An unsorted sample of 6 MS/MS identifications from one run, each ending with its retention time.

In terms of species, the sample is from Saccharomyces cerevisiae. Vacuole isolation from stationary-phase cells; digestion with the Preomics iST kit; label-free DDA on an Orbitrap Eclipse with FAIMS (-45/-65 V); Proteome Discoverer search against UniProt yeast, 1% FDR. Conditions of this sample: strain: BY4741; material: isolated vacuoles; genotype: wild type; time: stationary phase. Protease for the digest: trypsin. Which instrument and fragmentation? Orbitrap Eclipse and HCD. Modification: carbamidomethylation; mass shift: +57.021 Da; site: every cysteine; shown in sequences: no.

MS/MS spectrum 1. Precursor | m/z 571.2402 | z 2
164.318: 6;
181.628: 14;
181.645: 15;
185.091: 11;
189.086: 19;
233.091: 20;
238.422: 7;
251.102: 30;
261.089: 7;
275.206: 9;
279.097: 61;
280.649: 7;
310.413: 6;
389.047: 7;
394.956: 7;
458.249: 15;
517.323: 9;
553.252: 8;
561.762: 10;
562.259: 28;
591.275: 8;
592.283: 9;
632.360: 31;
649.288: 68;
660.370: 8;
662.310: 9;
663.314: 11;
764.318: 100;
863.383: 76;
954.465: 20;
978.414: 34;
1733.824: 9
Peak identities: 764.318 (y7), 863.383 (y8), 649.288 (y6), 279.097 (b2), 978.414 (y9), 251.102 (a2), 562.259 (y5), 261.089 (b2-18)
Rank 1: YDVDSSNEGR [99%]
Eluted at 10.8 min

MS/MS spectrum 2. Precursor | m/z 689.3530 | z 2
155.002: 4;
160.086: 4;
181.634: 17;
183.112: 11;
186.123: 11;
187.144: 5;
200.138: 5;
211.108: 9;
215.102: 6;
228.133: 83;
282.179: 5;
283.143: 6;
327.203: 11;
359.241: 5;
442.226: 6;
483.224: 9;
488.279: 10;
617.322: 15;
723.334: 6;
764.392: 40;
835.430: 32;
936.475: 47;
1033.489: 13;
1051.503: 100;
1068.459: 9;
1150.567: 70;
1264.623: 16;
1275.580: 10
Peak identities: 1051.503 (y9), 228.133 (b2), 1150.567 (y10), 936.475 (y8), 764.392 (y6), 835.430 (y7), 1264.623 (y11), 617.322 (y5), 1033.489 (y9-18), 327.203 (b3), 488.279 (y4), 211.108 (b2-17), 442.226 (b4), 215.102 (internal-VD), 200.138 (a2), 359.241 (y3)
Rank 1: INVDTAFEEIAR [99%]
Eluted at 50.8 min

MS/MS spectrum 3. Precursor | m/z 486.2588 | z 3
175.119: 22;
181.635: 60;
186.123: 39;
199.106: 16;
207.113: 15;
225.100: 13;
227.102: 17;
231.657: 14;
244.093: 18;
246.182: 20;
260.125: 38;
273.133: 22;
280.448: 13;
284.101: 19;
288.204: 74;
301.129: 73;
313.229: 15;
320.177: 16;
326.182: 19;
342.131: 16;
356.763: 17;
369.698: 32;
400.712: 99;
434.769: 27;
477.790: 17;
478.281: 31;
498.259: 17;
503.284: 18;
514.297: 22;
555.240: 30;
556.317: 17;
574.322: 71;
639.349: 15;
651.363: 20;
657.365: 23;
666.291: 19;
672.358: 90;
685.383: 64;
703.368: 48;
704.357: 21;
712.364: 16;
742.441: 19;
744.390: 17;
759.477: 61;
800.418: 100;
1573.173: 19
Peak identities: 800.418 (y7), 400.712 (y7(2+)), 574.322 (y5), 703.368 (y6), 555.240 (internal-PEAEQ), 657.365 (b6), 246.182 (y2), 503.284 (y4), 556.317 (b5), 320.177 (b6-18(2+)), 639.349 (b6-18)
Rank 1: LKNEATPEAEQVK [99%]
Eluted at 10.6 min

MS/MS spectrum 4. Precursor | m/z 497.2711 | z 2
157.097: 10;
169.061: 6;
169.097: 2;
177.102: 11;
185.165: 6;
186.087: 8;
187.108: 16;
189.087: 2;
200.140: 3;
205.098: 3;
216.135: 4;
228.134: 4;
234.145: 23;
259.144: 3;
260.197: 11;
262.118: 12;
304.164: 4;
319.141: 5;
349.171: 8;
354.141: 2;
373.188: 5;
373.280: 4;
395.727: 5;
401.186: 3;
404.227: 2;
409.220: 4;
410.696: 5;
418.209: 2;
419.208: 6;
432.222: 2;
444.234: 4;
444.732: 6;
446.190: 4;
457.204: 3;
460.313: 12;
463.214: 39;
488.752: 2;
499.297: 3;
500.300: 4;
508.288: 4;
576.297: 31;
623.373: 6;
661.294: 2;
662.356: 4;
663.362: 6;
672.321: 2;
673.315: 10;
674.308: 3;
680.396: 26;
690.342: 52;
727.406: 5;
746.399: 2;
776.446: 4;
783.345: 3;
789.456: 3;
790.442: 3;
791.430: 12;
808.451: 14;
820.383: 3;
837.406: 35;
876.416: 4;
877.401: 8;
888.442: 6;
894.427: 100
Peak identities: 680.396 (y6), 808.451 (y7), 791.430 (y7-17), 460.313 (y4), 260.197 (y2), 186.087 (b2), 663.362 (y6-17), 169.061 (b2-17), 623.373 (y5), 395.727 (y7-18(2+)), 373.280 (y3), 790.442 (y7-18), 354.141 (b4-17), 488.752 (p-17(2+))
Rank 1: ANQGYSLLK [99%]
Eluted at 22.8 min

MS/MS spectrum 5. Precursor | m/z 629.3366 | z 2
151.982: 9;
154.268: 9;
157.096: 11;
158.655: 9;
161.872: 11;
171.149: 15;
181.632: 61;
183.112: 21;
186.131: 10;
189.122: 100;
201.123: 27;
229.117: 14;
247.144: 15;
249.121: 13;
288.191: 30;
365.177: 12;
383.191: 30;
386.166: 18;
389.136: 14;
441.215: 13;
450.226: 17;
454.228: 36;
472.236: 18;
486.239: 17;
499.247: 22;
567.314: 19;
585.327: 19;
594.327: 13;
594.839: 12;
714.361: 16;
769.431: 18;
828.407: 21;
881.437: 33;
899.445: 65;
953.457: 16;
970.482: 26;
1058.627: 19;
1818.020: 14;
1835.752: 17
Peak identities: 189.122 (y2), 899.445 (b9), 454.228 (b5-18), 881.437 (b9-18), 288.191 (y3), 383.191 (b4-18), 201.123 (a2), 970.482 (b10), 828.407 (b8), 585.327 (b6), 567.314 (b6-18), 386.166 (internal-ENAA), 472.236 (b5), 714.361 (b7), 953.457 (b10-17), 229.117 (b2), 157.096 (internal-VG)
Rank 1: EVTAALENAAVGL [99%]
Eluted at 55.8 min

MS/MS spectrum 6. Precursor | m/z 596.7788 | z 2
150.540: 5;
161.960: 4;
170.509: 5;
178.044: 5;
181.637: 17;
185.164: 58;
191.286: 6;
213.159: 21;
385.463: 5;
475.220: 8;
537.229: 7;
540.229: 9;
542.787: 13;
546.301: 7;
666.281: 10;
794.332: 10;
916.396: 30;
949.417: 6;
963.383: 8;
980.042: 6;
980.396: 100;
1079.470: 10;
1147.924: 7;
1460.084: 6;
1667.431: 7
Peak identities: 980.396 (y8), 185.164 (a2), 916.396 (y8-64), 213.159 (b2), 1079.470 (y9), 666.281 (y5), 794.332 (y6), 540.229 (y9(2+)), 963.383 (y8-17), 537.229 (y4)
Rank 1: IVGEQEM[+15.9949]NEK [99%]
Eluted at 8.1 min